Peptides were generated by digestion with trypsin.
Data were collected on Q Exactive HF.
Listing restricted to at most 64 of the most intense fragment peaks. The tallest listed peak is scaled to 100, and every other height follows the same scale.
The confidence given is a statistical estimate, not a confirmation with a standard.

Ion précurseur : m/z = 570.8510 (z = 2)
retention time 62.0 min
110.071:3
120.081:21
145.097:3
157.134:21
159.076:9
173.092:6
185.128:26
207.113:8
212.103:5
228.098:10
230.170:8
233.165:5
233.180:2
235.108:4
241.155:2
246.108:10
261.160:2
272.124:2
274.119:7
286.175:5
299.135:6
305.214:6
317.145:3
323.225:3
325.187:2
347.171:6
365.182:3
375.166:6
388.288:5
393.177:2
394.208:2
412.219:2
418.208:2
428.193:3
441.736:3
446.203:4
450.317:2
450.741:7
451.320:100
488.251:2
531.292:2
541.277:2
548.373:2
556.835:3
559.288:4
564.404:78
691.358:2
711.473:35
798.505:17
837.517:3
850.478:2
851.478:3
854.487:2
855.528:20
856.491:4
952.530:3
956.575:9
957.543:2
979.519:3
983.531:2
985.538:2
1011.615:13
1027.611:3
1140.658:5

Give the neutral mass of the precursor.
A neutral mass of 1139.687 Da follows from (m/z − 1.00728) × 2.

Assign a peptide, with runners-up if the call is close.
IATGSFLK(tmtpro)
ID confidence: 99%
Next best: none

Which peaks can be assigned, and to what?
120.081 is imm F, 145.097 is internal AT-CO, 157.134 is a2, 159.076 is internal TG, 173.092 is internal AT, 185.128 is b2, 207.113 is internal SF-CO, 228.098 is internal TGS-H2O, 233.165 is internal FL-CO, 235.108 is internal SF, 246.108 is internal TGS, 261.160 is internal FL, 286.175 is b3, 305.214 is tag ion, 317.145 is internal ATGS, 325.187 is b4-H2O, 393.177 is internal TGSF, 412.219 is b5-H2O, 451.320 is y1, 559.288 is b6-H2O, 564.404 is y2, 711.473 is y3, 798.505 is y4, 837.517 is y5-H2O, 855.528 is y5, 956.575 is y6, 1027.611 is y7